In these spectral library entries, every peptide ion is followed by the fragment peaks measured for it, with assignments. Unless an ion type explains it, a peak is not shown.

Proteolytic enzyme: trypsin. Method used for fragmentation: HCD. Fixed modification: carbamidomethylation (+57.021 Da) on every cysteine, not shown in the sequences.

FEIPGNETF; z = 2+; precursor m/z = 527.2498
74.0609 (31) "imm. T"
84.0451 (12) "imm. E-H2O"
86.0971 (67) "imm. L/I"
87.0560 (8) "imm. N"
102.0555 (17) "imm. E"
120.0811 (100) "imm. F"
127.0866 (1) "internal PG-CO"
155.0814 (8) "internal PG"
166.0864 (42) "y1"
172.0716 (3) "internal GN"
183.1490 (2) "internal IP-CO"
211.1447 (2) "internal IP"
216.0986 (2) "internal NE-CO"
226.0823 (3) "internal NE-H2O"
244.0926 (5) "internal NE"
249.1234 (44) "a2"
267.1340 (15) "y2"
269.1245 (20) "internal PGN"
277.1184 (59) "b2"
301.1153 (3) "internal GNE"
345.1409 (1) "internal NET"
382.2069 (1) "internal IPGN"
390.2027 (4) "b3"
398.1677 (27) "internal PGNE"
499.2161 (6) "internal PGNET"
646.2819 (4) "y6-H2O"
658.3205 (1) "b6"
664.2925 (8) "y6"
787.3594 (2) "b7"
Confidence in the match: fairly confident

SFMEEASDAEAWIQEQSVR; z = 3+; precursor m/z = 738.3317
158.0932 (5) "y1-NH3"
159.0785 (4) "internal AS"
159.0919 (59) "imm. W"
159.1127 (5) "internal SV-CO"
169.0977 (4) "internal SV-H2O"
175.1194 (28) "y1"
187.1073 (13) "internal SV"
201.0870 (7) "internal EA"
207.1133 (40) "a2"
216.0989 (9) "internal QS"
233.0958 (4) "internal ME-CO"
235.1081 (27) "b2"
242.1509 (11) "internal IQ"
261.0906 (10) "internal ME"
274.1025 (7) "internal ASD"
274.1868 (5) "y2"
316.1137 (5) "internal DAE"
361.2180 (19) "y3"
364.6898 (8) "y6-H2O++"
366.1478 (5) "b3"
390.1347 (7) "internal MEE"
489.2784 (20) "y4"
495.1902 (4) "b4"
618.3226 (40) "y5"
728.3659 (11) "y6-H2O"
729.3492 (19) "y6-NH3"
746.3810 (100) "y6"
842.4370 (7) "y7-NH3"
859.4648 (59) "y7"
897.3382 (7) "b8"
950.3616 (4) "b9-H2O"
1045.5469 (33) "y8"
1116.5819 (19) "y9"
1245.6223 (7) "y10"
Confidence in the match: confident

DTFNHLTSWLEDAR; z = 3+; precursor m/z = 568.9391
120.0812 (70) "imm. F"
158.0924 (10) "y1-NH3"
159.0918 (68) "imm. W"
175.1193 (41) "y1"
189.0873 (18) "a2"
217.0814 (8) "b2"
246.1562 (100) "y2"
344.1507 (8) "y3-NH3"
361.1833 (28) "y3"
399.1795 (8) "internal FNH"
472.2197 (10) "y4-H2O"
490.2268 (53) "y4"
512.2603 (6) "internal FNHL"
587.2577 (11) "a5"
603.3104 (58) "y5"
615.2500 (15) "b5"
700.3393 (6) "a6"
728.3382 (15) "b6"
789.3903 (12) "y6"
811.3690 (6) "b7-H2O"
829.3768 (12) "b7"
876.4177 (14) "y7"
898.4040 (13) "b8-H2O"
916.4125 (7) "b8"
977.4639 (17) "y8"
1084.4901 (6) "b9-H2O"
1090.5625 (7) "y9"
Confidence in the match: confident

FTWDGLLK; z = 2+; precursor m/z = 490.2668
74.0608 (8) "imm. T"
84.0815 (9) "imm. K-NH3"
86.0971 (88) "imm. L/I"
88.0399 (1) "imm. D"
120.0811 (100) "imm. F"
129.1024 (10) "y1-H2O"
130.0864 (7) "y1-NH3"
147.1129 (12) "y1"
159.0918 (17) "imm. W"
199.1805 (7) "internal LL-CO"
221.1286 (27) "a2"
227.1756 (2) "internal LL"
231.1129 (6) "b2-H2O"
242.1867 (1) "y2-H2O"
249.1233 (11) "b2"
260.1392 (2) "internal TW-CO"
260.1971 (12) "y2"
286.1397 (5) "internal DGL"
288.1344 (2) "internal TW"
302.1136 (2) "internal WD"
357.6942 (2) "y6-NH3++"
359.1352 (6) "internal WDG"
373.2805 (2) "y3"
399.2238 (2) "internal DGLL"
430.3018 (11) "y4"
460.1833 (1) "internal TWDG"
472.2202 (2) "internal WDGL"
545.3334 (9) "y5"
731.4085 (17) "y6"
832.4550 (8) "y7"
Confidence in the match: confident